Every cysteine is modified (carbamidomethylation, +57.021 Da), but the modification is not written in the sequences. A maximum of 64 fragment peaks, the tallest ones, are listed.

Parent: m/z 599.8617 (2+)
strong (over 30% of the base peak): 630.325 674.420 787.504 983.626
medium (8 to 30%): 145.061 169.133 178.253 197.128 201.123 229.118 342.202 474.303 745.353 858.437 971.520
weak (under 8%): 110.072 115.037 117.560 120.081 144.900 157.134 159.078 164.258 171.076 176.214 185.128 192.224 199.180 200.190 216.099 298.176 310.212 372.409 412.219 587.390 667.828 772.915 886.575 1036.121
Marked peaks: 145.061 = b2, 169.133 = internal-PV-CO, 197.128 = internal-PV, 201.123 = internal-LS, 216.099 = b3, 310.212 = internal-PVL, 412.219 = b5, 474.303 = y4, 587.390 = y5, 674.420 = y6, 787.504 = y7, 886.575 = y8, 983.626 = y9
What it could be:
  SGAPVLSLLSVR [firm, 99%]
Modifications: none
Elemental formula: C53H95N15O16
Calculated mass: 1197.7081 Da
Precursor error: +0.6 ppm
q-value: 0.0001
Residues whose order the peaks leave open: S1-G2, L9-R12

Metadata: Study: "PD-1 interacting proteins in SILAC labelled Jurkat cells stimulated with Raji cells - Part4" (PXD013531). The sample was sourced from Homo sapiens. Recorded for this sample: strain: Jurkat T cells with heavy-labelled Raji B cells; material: PD-1-OST affinity-purified complexes from cell lysate; extract: Strep-Tactin affinity purification. Cleaved with trypsin. Instrument for these spectra: Orbitrap Fusion Lumos. The software merged each recognised isotope cluster into one peak at charge 1.